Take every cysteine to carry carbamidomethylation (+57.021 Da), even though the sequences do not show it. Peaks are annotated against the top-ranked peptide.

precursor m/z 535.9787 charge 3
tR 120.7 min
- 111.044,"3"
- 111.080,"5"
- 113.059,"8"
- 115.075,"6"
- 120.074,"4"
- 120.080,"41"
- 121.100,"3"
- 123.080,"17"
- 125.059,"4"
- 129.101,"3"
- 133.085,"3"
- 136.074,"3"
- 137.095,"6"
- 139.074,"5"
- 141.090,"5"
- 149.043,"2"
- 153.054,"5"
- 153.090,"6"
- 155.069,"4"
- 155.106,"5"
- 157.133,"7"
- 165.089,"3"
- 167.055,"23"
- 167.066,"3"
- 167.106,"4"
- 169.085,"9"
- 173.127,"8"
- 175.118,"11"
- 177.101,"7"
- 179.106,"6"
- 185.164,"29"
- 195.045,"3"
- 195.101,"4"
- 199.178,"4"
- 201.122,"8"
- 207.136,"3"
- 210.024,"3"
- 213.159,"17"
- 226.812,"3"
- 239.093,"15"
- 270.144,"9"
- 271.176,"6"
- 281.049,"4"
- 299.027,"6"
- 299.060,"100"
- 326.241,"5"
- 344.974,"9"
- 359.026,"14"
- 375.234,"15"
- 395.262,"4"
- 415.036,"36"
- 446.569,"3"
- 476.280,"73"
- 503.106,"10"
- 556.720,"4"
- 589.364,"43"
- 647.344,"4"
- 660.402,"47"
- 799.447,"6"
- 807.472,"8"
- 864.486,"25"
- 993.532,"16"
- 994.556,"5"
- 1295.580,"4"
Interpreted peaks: 120.08 = Imm-F, 173.13 = LS-CO internal, 175.12 = y1, 185.16 = a2, 201.12 = LS internal, 213.16 = b2, 271.18 = y2-NH3, 326.24 = b3, 375.23 = y3, 395.26 = b4-H2O, 476.28 = y4, 589.36 = y5, 660.40 = y6, 799.45 = b8, 807.47 = y7, 864.49 = y8, 993.53 = y9
Leading candidate: VLLSSLEGFAITSLR
Certainty: 99%
Mods: none
Formula: C73H124N18O22
Intensity explained: 47%
Cleavages seen: 10 of 14
Neutral mass: 1604.914 Da
Residues the ladder does not order: V1-L2, S4-L6, S13-L14

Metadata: Experimental condition: organism: bacterioplankton community (unclassified bacteria); material: seawater, 0.2-3 µm filter fraction (free-living bacteria); setting: coastal North Sea, 1 m depth, spring phytoplankton bloom; time: sampling day 7; time of day: 9 pm (late); fraction: gel slice 19. Cleaved with trypsin. Instrument used: Q Exactive. Fragmentation used: HCD.